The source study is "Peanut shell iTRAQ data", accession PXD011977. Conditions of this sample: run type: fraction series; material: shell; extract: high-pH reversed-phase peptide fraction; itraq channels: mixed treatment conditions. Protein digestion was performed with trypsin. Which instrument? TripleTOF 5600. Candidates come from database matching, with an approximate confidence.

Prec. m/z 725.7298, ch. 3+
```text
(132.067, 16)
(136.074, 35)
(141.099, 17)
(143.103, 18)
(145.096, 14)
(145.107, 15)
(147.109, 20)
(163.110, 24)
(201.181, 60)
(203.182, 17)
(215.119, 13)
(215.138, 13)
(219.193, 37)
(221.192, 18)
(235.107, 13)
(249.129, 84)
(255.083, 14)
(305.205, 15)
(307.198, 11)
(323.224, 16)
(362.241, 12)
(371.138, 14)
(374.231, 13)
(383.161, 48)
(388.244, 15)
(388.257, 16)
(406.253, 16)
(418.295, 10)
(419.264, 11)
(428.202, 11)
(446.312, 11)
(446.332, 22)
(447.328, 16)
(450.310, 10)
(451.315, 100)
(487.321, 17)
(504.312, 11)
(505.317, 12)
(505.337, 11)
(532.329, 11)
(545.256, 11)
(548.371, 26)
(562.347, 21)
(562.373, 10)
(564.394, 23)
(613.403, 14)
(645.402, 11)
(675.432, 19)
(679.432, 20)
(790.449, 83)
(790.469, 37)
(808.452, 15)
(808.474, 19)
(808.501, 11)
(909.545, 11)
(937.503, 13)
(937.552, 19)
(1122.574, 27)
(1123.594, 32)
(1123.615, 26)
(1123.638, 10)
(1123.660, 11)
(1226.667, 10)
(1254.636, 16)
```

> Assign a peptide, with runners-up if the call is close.
[iTRAQ8plex]-TVGLDFEGMIEDIK[iTRAQ8plex], 99%

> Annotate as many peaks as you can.
- 451.315: y1
- 564.394: y2
- 679.432: y3
- 808.474: y4
- 406.253: b1
- 505.337: b2
- 562.347: b3
- 675.432: b4
- 790.469: b5
- 1123.594: b8
- 1254.636: b9
- 487.321: b2-H2O

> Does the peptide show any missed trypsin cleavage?
None.

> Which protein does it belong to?
Aspartate aminotransferase (Ahy_A06g030505, A0A445CWF5), residues 216 to 229 (not unique: other genes encoding it, 1).

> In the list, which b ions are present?
b1, b2, b3, b4, b5, b8 and b9.